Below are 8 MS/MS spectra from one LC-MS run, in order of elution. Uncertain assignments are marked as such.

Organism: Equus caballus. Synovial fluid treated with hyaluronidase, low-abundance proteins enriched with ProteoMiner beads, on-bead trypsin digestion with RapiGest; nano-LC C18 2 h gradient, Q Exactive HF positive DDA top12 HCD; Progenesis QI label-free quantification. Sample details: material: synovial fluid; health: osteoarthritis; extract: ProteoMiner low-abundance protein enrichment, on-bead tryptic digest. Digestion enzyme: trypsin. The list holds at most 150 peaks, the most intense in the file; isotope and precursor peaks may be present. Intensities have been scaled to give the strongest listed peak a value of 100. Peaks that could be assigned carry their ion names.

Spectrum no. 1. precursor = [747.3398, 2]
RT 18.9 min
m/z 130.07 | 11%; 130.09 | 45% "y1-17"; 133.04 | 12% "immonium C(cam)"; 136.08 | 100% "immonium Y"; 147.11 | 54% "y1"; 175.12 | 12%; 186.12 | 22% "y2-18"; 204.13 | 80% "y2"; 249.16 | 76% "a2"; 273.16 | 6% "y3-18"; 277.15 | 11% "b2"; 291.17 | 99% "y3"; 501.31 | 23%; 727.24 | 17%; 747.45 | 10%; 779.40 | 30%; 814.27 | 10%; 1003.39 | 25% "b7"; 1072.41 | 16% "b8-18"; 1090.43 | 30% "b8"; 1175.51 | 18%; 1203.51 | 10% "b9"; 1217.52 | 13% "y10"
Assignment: YIC(+57.02)EH(+57.02)QDSISGK
Posterior probability: 0.50
Other candidates: YIC(+57.02)E(+57.02)HQDSISGK (prob. 0.10); YIC(+57.02)EHQD(+57.02)SISGK (prob. 0.05)
Measured neutral mass: 1492.665 Da

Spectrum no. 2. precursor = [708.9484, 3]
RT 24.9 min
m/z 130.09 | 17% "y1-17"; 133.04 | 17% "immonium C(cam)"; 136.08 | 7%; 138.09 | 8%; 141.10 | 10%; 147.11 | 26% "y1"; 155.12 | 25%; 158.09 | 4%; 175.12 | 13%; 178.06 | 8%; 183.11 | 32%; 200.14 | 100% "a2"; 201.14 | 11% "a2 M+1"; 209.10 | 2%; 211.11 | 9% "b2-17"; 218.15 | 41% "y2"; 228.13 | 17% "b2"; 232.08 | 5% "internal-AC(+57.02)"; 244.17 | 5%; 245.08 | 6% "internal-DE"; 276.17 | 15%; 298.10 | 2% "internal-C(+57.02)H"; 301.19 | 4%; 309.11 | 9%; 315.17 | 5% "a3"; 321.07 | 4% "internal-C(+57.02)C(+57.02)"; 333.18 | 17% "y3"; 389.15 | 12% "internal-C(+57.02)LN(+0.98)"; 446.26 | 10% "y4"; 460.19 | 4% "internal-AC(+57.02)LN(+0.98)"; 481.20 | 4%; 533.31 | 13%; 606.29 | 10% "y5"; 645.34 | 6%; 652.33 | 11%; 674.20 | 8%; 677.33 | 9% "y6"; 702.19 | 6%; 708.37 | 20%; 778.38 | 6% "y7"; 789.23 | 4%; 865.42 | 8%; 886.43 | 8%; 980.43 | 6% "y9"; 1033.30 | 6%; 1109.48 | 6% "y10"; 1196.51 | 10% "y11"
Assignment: NLDEC(+57.02)C(+57.02)HSEDSTAC(+57.02)LN(+0.98)AK
Posterior probability: 0.99
Chemical formula: C81H129N25O36S3
Bonds covered: 11 of 17
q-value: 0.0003
Measured neutral mass: 2123.823 Da
Order not shown by the fragments: N1-L2, D3-H7, D10-S11

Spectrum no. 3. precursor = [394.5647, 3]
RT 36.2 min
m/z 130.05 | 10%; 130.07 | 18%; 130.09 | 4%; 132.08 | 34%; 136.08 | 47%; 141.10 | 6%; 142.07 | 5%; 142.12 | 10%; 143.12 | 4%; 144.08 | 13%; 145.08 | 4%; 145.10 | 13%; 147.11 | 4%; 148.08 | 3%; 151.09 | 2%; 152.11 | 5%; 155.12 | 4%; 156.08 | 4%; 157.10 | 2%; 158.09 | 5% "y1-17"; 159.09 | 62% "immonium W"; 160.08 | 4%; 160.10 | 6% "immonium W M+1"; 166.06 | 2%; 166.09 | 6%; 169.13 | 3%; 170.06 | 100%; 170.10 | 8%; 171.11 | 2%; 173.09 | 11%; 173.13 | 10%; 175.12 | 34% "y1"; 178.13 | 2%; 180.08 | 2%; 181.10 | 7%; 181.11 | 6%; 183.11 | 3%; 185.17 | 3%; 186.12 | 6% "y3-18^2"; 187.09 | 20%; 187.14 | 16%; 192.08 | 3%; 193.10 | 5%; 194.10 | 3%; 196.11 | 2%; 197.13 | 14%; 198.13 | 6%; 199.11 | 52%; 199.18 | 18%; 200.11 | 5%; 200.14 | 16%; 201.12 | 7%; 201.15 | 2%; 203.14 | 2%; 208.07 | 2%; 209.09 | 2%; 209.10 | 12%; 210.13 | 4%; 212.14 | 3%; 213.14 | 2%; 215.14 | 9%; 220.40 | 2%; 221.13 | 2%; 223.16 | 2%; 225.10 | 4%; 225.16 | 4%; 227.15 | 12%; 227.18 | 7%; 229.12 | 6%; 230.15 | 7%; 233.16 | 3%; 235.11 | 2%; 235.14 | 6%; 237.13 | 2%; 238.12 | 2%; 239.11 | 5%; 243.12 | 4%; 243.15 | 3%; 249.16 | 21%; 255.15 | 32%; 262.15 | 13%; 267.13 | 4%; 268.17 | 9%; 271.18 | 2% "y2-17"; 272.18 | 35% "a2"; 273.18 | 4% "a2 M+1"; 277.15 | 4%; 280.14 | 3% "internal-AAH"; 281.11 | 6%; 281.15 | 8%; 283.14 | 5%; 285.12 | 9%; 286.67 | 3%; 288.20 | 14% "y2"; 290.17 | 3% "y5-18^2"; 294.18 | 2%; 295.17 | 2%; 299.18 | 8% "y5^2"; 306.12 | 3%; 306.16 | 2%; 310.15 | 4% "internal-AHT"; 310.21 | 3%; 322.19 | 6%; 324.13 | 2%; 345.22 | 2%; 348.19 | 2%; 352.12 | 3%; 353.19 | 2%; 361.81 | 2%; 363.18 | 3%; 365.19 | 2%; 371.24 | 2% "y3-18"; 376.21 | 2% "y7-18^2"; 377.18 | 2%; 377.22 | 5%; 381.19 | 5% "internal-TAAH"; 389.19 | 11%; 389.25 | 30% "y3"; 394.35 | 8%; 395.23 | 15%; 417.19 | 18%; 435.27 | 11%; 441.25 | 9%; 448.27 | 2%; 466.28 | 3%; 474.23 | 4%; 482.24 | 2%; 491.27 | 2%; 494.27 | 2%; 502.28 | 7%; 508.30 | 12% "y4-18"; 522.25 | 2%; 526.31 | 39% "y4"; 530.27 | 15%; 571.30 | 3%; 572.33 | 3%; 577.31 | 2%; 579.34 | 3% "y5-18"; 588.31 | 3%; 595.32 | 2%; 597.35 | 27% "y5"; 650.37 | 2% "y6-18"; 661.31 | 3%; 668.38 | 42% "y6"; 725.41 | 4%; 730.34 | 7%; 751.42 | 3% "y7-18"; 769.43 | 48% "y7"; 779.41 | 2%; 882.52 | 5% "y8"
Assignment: WILTAAHTLR
Posterior probability: 0.99
Chemical formula: C55H88N16O13
Bonds covered: 8 of 9
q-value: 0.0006
Measured neutral mass: 1180.672 Da
Order not shown by the fragments: W1-I2

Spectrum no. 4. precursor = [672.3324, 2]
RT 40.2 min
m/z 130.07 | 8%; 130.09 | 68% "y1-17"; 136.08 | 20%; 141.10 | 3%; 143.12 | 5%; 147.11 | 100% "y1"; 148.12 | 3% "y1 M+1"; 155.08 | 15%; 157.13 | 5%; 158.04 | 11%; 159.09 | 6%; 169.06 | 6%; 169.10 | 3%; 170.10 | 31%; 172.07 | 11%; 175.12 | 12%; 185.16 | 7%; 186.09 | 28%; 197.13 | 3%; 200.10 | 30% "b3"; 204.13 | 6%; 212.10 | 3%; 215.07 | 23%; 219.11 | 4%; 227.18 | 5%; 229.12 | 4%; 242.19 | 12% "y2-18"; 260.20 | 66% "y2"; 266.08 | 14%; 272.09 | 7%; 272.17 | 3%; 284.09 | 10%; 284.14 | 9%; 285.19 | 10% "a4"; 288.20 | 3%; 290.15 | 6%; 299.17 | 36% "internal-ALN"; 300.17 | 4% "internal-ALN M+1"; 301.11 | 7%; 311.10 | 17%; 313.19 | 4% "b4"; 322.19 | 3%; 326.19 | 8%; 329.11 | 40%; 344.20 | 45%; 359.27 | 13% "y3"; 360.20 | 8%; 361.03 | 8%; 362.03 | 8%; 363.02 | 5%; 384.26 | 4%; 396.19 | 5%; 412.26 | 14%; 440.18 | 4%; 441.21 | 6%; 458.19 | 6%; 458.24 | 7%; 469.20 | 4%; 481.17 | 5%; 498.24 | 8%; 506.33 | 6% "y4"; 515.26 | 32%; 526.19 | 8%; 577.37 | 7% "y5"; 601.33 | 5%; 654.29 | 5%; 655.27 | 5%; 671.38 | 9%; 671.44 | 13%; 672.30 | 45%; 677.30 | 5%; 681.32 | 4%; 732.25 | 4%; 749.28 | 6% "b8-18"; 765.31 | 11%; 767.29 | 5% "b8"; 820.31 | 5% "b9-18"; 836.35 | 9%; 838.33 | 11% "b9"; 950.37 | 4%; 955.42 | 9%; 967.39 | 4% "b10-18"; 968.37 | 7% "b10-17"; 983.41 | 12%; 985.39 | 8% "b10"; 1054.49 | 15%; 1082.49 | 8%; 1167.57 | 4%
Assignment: AGALNSNDAFVLK + an aluminium ion in place of three protons (+23.958 Da) (site open)
Posterior probability: 0.90
Measured neutral mass: 1342.650 Da

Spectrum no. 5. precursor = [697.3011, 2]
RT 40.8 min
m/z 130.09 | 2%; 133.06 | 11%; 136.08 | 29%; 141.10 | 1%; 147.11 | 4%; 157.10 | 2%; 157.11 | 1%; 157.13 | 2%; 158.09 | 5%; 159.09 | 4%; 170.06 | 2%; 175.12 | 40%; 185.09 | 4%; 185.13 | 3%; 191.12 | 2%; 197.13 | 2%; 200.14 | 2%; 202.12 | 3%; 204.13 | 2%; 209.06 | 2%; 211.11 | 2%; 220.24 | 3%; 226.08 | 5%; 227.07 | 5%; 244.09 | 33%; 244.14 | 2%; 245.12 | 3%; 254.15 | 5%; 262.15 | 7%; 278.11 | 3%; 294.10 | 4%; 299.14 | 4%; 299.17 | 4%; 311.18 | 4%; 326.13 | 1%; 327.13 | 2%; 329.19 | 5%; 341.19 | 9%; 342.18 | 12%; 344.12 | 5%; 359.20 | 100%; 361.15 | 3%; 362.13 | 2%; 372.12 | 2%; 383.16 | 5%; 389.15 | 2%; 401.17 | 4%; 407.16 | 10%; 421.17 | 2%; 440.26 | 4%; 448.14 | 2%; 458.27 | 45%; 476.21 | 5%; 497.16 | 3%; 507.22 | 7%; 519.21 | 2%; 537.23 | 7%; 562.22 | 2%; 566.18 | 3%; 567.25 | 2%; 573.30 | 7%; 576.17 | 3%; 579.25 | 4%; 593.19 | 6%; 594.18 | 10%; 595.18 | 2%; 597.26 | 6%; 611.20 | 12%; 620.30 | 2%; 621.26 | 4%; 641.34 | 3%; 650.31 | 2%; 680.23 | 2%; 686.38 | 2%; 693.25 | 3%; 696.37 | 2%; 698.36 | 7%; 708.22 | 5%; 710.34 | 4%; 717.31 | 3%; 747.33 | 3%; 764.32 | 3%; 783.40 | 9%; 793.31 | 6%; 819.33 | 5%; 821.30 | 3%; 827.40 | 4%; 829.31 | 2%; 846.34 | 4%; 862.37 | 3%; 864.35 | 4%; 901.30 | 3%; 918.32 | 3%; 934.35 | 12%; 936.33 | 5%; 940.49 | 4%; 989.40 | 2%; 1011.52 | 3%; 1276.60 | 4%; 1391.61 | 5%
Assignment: unidentified
Measured neutral mass: 1392.588 Da

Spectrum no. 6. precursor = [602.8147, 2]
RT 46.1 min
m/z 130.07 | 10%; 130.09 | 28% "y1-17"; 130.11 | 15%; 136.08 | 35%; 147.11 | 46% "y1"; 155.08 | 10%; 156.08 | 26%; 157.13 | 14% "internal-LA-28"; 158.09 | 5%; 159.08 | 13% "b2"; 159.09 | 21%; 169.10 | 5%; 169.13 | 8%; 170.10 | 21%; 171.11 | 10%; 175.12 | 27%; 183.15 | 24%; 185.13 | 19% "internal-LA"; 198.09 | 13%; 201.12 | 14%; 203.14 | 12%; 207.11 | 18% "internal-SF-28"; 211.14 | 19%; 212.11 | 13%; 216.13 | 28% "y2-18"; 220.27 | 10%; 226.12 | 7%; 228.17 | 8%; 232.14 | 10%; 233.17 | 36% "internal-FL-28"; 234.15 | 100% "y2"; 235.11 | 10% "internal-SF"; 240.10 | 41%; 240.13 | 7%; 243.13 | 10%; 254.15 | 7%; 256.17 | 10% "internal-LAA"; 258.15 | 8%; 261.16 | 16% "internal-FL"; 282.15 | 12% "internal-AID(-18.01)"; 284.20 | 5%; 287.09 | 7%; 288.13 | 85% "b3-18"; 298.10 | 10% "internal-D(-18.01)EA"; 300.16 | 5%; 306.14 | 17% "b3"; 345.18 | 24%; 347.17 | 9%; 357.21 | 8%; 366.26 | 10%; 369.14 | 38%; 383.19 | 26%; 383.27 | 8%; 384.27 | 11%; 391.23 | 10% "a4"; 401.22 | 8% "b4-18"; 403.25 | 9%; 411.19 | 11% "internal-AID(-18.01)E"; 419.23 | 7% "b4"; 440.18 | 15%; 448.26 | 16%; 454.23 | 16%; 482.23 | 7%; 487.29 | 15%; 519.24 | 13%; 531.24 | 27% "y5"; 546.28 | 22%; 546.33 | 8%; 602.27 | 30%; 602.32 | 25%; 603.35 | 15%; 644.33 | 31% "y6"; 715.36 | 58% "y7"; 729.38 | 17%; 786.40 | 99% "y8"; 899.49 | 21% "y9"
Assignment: ASFLAAID(-18.01)EASK
Posterior probability: 0.50
Other candidates: ASFLAAIDE(-18.01)ASK (prob. 0.30); ASFLAAIDEAS(-18.01)K (prob. 0.10)
Measured neutral mass: 1203.615 Da

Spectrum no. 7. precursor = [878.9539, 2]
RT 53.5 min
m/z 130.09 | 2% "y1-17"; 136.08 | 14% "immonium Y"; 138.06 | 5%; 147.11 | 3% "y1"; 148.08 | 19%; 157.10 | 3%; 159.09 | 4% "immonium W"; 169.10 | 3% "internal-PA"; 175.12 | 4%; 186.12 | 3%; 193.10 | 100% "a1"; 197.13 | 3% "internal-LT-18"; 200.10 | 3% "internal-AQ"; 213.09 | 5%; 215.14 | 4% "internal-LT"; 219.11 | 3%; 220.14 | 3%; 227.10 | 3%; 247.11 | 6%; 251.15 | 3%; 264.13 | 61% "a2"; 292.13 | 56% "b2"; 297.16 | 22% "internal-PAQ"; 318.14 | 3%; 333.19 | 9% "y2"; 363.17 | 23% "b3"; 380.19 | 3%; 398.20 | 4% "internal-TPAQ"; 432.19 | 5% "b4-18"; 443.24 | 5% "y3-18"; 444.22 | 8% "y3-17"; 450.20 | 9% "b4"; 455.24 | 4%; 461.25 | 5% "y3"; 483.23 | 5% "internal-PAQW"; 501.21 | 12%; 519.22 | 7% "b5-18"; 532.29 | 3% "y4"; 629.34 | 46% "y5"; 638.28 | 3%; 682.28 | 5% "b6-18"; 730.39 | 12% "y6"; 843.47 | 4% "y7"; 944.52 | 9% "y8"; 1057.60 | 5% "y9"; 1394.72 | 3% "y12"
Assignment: (+57.02)-YAASSYLTLTPAQWK
Posterior probability: 0.75
Measured neutral mass: 1755.893 Da

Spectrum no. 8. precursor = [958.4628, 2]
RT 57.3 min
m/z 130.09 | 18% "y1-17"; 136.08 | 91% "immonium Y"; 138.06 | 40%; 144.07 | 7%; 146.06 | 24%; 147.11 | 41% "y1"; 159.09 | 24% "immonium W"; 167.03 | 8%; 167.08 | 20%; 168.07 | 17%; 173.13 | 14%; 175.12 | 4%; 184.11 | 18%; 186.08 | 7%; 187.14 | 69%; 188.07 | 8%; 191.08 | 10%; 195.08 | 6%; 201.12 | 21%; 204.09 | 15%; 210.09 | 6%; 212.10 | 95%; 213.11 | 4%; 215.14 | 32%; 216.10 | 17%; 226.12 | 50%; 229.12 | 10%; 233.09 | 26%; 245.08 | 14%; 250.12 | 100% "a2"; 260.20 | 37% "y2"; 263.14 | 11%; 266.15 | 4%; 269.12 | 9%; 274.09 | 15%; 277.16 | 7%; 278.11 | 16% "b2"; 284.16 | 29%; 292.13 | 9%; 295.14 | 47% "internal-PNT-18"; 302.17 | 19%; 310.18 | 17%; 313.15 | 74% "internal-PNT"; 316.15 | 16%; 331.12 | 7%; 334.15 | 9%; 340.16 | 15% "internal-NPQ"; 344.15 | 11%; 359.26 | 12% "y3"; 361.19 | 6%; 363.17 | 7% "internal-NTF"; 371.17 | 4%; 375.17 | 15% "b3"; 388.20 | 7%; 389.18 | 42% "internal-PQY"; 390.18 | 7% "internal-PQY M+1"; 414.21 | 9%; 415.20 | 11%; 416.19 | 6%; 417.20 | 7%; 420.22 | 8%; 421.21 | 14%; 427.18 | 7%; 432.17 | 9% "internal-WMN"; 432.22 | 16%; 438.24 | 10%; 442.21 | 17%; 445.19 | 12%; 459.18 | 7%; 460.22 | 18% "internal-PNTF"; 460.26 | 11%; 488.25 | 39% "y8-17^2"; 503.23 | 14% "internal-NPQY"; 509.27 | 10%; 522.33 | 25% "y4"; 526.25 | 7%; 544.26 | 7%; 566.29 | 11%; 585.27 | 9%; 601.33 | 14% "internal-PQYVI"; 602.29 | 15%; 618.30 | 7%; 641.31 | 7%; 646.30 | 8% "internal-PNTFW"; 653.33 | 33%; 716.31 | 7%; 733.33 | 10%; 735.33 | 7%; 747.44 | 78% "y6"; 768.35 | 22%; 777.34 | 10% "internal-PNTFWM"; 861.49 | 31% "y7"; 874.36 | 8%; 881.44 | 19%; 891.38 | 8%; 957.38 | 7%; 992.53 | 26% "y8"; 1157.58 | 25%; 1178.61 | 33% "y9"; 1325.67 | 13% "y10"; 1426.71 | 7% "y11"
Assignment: NYPNTFWMNPQYVIK at M+1
Posterior probability: 0.80
Other candidates: NYPN(+0.98)TFWMNPQYVIK (prob. 0.15)
Measured neutral mass: 1914.911 Da (M+1 peak)